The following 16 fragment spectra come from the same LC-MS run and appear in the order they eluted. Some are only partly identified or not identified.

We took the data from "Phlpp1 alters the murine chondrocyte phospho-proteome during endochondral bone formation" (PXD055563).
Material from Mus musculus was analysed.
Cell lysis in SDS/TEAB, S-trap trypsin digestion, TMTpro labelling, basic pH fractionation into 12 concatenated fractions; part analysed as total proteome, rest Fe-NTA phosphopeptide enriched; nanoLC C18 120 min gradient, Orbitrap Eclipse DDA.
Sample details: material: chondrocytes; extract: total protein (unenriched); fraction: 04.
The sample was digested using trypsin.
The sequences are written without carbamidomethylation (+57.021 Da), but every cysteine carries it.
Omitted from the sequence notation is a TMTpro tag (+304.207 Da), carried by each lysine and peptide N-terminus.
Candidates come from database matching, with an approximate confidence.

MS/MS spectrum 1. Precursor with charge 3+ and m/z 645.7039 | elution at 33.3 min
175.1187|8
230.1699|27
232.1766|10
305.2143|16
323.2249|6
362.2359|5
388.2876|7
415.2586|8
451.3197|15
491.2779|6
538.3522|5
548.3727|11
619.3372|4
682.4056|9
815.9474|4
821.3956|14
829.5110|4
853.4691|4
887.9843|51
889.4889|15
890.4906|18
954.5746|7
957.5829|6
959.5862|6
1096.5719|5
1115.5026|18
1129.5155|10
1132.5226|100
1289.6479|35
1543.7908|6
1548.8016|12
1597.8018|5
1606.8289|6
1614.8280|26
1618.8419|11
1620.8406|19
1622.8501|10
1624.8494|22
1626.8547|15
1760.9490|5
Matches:
1) GEQSDKGSSK (90%)
Modifications: only the fixed ones | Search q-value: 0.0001 | Residues the ladder does not order: S4-D5, G7-S8
Fragment matches:
305.21 → cleaved tag
451.32 → y1
821.40 → b5
682.41 → y4
491.28 → b2
538.35 → y2
362.24 → b1
619.34 → b3

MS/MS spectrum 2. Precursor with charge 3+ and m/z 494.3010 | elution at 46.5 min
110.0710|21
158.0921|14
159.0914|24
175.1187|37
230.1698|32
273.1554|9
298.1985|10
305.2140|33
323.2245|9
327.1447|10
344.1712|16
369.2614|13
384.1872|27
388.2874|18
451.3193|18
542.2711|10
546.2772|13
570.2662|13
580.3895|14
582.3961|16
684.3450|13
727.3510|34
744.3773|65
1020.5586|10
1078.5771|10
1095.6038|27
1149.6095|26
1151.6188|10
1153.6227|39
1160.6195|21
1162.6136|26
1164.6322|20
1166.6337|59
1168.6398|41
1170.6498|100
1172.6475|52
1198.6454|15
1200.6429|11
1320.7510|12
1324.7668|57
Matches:
1) KPTGQWR (98%)
Modifications: only the fixed ones | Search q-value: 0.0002 | Residues the ladder does not order: P2-T3, G4-W6
Fragment matches:
744.38 → y6
175.12 → y1
727.35 → y6-NH3
305.21 → cleaved tag
384.19 → internal PTGQ
159.09 → Imm-W
344.17 → y2-NH3
158.09 → y1-NH3
369.26 → b1^2
570.27 → internal PTGQW
546.28 → y4

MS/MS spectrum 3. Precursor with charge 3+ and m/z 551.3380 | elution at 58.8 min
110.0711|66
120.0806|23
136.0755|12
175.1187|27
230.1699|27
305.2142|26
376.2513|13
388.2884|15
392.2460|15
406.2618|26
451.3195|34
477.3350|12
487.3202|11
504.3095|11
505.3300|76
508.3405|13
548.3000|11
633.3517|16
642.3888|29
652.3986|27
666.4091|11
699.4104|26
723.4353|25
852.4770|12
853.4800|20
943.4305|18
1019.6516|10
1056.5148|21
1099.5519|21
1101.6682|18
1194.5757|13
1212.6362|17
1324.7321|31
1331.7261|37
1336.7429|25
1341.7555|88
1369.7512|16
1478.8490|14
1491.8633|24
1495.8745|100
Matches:
1) AQEVAELKR (90%)
Modifications: only the fixed ones | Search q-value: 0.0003 | Residues the ladder does not order: V4-K8
Fragment matches:
175.12 → y1
305.21 → cleaved tag
633.35 → b3
376.25 → b1
504.31 → b2
1019.65 → y6

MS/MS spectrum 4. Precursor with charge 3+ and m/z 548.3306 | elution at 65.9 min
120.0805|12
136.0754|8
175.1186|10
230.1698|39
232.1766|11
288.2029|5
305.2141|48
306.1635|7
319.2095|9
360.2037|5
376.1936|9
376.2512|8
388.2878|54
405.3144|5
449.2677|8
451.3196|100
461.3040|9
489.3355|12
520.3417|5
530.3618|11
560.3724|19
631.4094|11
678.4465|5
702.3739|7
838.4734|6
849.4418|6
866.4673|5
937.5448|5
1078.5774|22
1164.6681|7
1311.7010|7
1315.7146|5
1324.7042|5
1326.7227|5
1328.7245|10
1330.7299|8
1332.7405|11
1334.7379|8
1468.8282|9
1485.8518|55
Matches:
1) REEFVNIK (98%)
Modifications: only the fixed ones | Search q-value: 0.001 | Residues the ladder does not order: R1-E3, N6-I7
Fragment matches:
451.32 → y1
305.21 → cleaved tag
120.08 → Imm-F
1164.67 → y7-H2O
702.37 → b3-NH3
838.47 → a4
849.44 → b4-NH3
360.20 → b3^2
678.45 → y3
866.47 → b4

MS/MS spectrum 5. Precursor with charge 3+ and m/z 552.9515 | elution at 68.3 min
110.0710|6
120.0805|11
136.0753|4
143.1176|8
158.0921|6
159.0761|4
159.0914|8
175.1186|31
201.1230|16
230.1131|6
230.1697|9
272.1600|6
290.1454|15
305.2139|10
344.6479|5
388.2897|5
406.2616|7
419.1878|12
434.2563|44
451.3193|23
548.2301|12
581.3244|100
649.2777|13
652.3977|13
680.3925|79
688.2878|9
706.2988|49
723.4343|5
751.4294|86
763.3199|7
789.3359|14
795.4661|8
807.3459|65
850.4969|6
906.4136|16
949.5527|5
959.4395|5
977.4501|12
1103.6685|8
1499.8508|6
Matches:
1) EFVAVTGTEEDR (99%)
Modifications: only the fixed ones | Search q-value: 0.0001 | Residues the ladder does not order: none
Fragment matches:
581.32 → b2
751.43 → b4
680.39 → b3
807.35 → y7
706.30 → y6
434.26 → b1
175.12 → y1
201.12 → internal VT
906.41 → y8
290.15 → y2
789.34 → y7-H2O
652.40 → a3
649.28 → y5
548.23 → y4
977.45 → y9
419.19 → y3
120.08 → Imm-F
305.21 → cleaved tag
688.29 → y6-H2O
406.26 → a1
850.50 → b5
158.09 → y1-NH3
272.16 → internal AVT
723.43 → a4
344.65 → y6-H2O^2
959.44 → y9-H2O
159.08 → internal TG

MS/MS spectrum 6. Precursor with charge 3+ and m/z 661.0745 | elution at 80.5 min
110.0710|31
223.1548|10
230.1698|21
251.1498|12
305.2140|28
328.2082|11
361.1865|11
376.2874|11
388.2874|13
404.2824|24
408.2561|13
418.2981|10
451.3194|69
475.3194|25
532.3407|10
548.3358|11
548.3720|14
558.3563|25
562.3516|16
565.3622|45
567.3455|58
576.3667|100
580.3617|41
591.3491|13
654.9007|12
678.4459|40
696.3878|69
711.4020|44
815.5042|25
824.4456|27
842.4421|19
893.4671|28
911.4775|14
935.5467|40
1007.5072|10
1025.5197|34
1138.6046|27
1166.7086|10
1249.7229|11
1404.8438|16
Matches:
1) VATPPPSVLHLNK (99%)
Modifications: only the fixed ones | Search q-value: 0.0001 | Residues the ladder does not order: P5-L9
Fragment matches:
576.37 → b3
451.32 → y1
565.36 → y2
678.45 → y3
110.07 → Imm-H
305.21 → cleaved tag
558.36 → b3-H2O
815.50 → y4
475.32 → b2
404.28 → b1
548.37 → a3
591.35 → internal PPPSVL
408.26 → y4^2
251.15 → internal LH
654.90 → y9^2
376.29 → a1
548.34 → y2-NH3
1166.71 → b9
223.15 → internal LH-CO
Probably mixed in: YVEQSNLMMEK (3+), giving b2 567.35, y2 580.36, b3 696.39, y3 711.40, b4 824.45, y4 842.44, b5 911.48, b6 1025.52, b7 1138.60

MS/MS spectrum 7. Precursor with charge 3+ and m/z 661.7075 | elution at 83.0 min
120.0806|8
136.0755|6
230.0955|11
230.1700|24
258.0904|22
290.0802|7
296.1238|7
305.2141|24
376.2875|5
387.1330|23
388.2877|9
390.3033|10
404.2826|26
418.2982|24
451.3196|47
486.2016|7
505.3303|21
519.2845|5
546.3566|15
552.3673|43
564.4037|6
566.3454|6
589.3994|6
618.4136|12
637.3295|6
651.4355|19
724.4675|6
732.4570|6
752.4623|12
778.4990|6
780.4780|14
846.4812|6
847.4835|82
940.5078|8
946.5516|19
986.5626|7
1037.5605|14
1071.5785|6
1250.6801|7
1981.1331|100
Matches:
1) VTLNDVPCEVTK (99%)
Modifications: only the fixed ones | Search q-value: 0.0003 | Residues the ladder does not order: none
Fragment matches:
847.48 → b5
451.32 → y1
552.37 → y2
404.28 → b1
305.21 → cleaved tag
387.13 → internal PCE
258.09 → internal PC
505.33 → b2
946.55 → b6
651.44 → y3
1037.56 → y6
780.48 → y4
618.41 → b3
230.10 → internal PC-CO
940.51 → y5
486.20 → internal VPCE
290.08 → internal CE
732.46 → b4
519.28 → y6^2
376.29 → a1

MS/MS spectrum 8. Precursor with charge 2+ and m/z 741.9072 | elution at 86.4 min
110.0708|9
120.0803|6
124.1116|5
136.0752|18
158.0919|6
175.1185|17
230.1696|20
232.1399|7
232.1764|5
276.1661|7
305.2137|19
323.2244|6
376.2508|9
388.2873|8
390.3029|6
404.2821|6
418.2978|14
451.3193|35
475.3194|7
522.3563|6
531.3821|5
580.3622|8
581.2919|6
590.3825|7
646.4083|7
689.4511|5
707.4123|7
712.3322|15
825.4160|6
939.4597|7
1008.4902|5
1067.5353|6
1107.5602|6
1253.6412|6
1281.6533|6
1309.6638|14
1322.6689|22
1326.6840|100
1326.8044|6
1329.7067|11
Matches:
1) AVMTWGGLSTR (90%)
Modifications: only the fixed ones | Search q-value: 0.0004 | Residues the ladder does not order: M3-T4, W5-S9
Fragment matches:
305.21 → cleaved tag
175.12 → y1
376.25 → b1
707.41 → b4
276.17 → y2
475.32 → b2
158.09 → y1-NH3
1107.56 → y10
1008.49 → y9

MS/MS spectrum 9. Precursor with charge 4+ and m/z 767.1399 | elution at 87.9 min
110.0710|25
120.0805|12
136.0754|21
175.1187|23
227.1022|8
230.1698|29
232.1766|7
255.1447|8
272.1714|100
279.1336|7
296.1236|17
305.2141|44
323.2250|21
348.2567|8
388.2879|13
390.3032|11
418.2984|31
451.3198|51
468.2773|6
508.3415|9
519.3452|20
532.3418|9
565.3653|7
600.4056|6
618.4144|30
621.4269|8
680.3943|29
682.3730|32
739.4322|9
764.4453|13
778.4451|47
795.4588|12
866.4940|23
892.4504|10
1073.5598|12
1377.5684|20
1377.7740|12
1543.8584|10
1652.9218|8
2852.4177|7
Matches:
1) LTVCPESVQPLSSQSLSASSSTGADPR (60%)
Fragment matches:
272.17 → y2
778.45 → b4
305.21 → cleaved tag
418.30 → b1
618.41 → b3
175.12 → y1
519.35 → b2
1073.56 → b7-H2O
390.30 → a1
255.14 → y2-NH3
600.41 → b3-H2O

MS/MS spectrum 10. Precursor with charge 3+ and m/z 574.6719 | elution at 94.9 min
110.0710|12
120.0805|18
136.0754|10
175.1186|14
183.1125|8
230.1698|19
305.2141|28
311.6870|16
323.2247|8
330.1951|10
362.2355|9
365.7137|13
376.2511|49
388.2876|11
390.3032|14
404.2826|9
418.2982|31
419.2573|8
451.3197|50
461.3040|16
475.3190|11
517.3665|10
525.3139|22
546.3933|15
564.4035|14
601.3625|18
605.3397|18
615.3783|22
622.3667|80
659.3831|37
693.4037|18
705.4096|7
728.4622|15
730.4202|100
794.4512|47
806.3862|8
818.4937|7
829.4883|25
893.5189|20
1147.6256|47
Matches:
1) APWAVVTAPPGPVR (99%)
Modifications: only the fixed ones | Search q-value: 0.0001 | Residues the ladder does not order: P2-W3, P10-V13
Fragment matches:
730.42 → b4
622.37 → y6
376.25 → b1
794.45 → y8
659.38 → b3
305.21 → cleaved tag
829.49 → b5
525.31 → y5
893.52 → y9
693.40 → y7
605.34 → y6-NH3
311.69 → y6^2
175.12 → y1

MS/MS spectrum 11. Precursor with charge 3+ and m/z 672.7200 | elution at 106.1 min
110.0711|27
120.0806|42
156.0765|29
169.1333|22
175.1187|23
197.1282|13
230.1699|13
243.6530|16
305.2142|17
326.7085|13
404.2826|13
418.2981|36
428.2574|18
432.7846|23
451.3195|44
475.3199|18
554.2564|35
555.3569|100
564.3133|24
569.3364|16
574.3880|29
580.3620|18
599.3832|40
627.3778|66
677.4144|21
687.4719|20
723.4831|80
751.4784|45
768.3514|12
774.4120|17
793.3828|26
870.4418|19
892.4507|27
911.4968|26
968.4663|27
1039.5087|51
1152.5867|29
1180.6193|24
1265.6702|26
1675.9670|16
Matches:
1) LHPVILASIVDSYER (99%)
Modifications: only the fixed ones | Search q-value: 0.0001 | Residues the ladder does not order: S8-I9, V10-D11, S12-E14
Fragment matches:
555.36 → b2
723.48 → a4
1039.51 → y9
751.48 → b4
418.30 → b1
554.26 → y4
1152.59 → y10
968.47 → y8
110.07 → Imm-H
1265.67 → y11
175.12 → y1
432.78 → b5^2
305.21 → cleaved tag
326.71 → b3^2
768.35 → y6

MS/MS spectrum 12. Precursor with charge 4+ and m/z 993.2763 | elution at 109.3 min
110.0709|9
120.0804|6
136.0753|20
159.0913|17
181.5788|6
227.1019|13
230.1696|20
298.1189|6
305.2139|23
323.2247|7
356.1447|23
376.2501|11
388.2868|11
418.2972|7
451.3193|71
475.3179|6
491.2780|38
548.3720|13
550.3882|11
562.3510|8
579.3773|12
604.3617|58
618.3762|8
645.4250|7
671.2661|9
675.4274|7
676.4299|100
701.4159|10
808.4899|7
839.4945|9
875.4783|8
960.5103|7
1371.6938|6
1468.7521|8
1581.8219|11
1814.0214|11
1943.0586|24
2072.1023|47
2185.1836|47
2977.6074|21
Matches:
1) ADLPPPEEEKVEEIPEEWELYYPQK (99%)
Modifications: only the fixed ones | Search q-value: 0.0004 | Residues the ladder does not order: P5-V11, P15-Y21
Fragment matches:
676.43 → y3
451.32 → y1
604.36 → b3
2185.18 → b14
2072.10 → b13
491.28 → b2
1943.06 → b12
305.21 → cleaved tag
356.14 → internal PEE
136.08 → Imm-Y
159.09 → Imm-W
227.10 → internal PE
579.38 → y2
1814.02 → b11
376.25 → b1
701.42 → b4
671.27 → internal PEEWE
839.49 → y4
562.35 → y2-NH3

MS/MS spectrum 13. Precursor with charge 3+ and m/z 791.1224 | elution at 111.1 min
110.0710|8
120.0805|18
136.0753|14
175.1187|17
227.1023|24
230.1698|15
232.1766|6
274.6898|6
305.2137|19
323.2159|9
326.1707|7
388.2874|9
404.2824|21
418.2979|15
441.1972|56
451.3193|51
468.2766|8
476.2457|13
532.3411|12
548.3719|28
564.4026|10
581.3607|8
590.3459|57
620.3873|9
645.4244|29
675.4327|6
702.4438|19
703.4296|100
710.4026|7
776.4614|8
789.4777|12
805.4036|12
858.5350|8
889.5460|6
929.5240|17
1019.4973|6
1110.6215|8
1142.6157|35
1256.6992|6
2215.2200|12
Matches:
1) KFINQIVDTLDVSDR (90%)
Modifications: only the fixed ones | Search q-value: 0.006 | Residues the ladder does not order: K1-Q5, V7-D8, T9-D11, V12-D14
Fragment matches:
305.21 → cleaved tag
120.08 → Imm-F
175.12 → y1
476.25 → y4
805.40 → y7
620.39 → b5^2
1019.50 → y9

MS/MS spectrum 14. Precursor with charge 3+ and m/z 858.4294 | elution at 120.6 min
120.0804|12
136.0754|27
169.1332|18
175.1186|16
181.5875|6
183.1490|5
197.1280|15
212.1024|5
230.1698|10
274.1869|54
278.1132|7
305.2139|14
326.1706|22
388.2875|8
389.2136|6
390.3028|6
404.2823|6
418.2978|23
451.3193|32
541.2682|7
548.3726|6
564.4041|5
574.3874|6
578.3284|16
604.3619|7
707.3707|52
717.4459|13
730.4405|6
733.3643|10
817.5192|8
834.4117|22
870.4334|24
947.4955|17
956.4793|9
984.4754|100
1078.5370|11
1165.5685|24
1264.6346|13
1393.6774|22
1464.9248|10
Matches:
1) ICEYNPVEVSMLTCLADVR (99%)
Modifications: only the fixed ones | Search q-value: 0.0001 | Residues the ladder does not order: P6-V7, C14-A16
Fragment matches:
984.48 → b5
274.19 → y2
707.37 → b3
136.08 → Imm-Y
870.43 → b4
1165.57 → y10
418.30 → b1
326.17 → internal PVE
834.41 → y7
1393.68 → y12
169.13 → internal PV-CO
947.50 → y8
175.12 → y1
578.33 → b2
197.13 → internal PV
305.21 → cleaved tag
1264.63 → y11
1078.54 → y9
733.36 → y6
956.48 → a5
278.11 → internal YN
390.30 → a1
389.21 → y3
212.10 → internal NP

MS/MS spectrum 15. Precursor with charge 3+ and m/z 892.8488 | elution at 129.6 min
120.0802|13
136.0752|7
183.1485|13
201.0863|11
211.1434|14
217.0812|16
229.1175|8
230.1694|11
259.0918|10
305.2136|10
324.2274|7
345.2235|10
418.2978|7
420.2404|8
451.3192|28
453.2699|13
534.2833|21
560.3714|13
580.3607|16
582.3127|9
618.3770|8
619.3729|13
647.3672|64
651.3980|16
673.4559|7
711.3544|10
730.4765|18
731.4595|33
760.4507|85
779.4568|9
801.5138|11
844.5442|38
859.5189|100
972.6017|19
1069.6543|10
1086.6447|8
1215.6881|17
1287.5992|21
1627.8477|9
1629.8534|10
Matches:
1) LEALLQGGEVEEVILQAEK (99%)
Modifications: only the fixed ones | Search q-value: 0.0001 | Residues the ladder does not order: E2-A3, V10-L15
Fragment matches:
844.54 → b5
731.46 → b4
451.32 → y1
972.60 → b6
1215.69 → b9
651.40 → y3
580.36 → y2
305.21 → cleaved tag
779.46 → y4
1086.64 → b8
618.38 → b3
418.30 → b1
Probably mixed in: DNLIVPILEEEVQNSVSGESEA (3+), giving b2 534.28, b3 647.37, b4 760.45, b5 859.52, b7 1069.65

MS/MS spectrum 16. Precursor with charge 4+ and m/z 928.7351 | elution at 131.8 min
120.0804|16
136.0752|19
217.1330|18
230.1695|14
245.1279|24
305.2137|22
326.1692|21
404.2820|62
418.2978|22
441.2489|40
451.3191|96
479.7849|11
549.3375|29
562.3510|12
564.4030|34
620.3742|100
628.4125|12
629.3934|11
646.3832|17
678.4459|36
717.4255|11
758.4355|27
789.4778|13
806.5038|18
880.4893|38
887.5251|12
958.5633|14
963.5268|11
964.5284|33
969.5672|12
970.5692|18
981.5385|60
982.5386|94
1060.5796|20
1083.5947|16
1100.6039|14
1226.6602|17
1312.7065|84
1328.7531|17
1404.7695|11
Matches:
1) VPQEPLDPSDAEEFLELSVPEESLEGLIVAR (60%)
Fragment matches:
1312.71 → y12
404.28 → b1
758.44 → b4
305.21 → cleaved tag
1083.59 → b7
120.08 → Imm-F
628.41 → y6
629.39 → b3